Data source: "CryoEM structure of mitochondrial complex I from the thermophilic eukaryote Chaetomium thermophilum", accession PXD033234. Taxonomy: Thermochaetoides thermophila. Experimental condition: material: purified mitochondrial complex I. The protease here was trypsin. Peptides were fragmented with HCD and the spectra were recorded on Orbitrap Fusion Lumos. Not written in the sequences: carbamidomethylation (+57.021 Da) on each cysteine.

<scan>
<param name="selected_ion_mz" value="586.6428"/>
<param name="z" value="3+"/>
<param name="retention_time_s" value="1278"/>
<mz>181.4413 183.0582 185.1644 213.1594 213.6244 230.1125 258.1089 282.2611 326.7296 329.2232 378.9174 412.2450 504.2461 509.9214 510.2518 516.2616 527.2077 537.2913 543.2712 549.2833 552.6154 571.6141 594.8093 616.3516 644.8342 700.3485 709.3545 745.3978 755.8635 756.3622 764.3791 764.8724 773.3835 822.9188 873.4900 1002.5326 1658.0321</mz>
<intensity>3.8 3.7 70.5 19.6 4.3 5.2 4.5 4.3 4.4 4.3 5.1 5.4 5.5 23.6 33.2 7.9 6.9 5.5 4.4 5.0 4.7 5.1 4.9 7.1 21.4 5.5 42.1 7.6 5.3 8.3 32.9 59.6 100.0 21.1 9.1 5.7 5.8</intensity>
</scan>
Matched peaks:
185.1644,a2
213.1594,b2
230.1125,internal QE-CO
258.1089,internal QE
537.2913,y9^2+
616.3516,y5
644.8342,y11^2+
700.3485,y12-H2O^2+
709.3545,y12^2+
745.3978,y6
764.3791,y13-H2O^2+
764.8724,y13-NH3^2+
773.3835,y13^2+
822.9188,y14^2+
873.4900,y7
1002.5326,y8
Call: LVQETNAEKEAQNKR
Reliability: firm
Mods: none
Monoisotopic mass: 1756.9068 Da
Error: -0.1 ppm
Explained intensity: 73%
Backbone bonds with an ion: 9 of 14
Protein match: Uncharacterized protein (CTHT_0063810, G0SEH9)
Organism: Chaetomium thermophilum
Measured neutral mass: 1756.907 Da
Order not shown by the fragments: T5-N6, A11-R15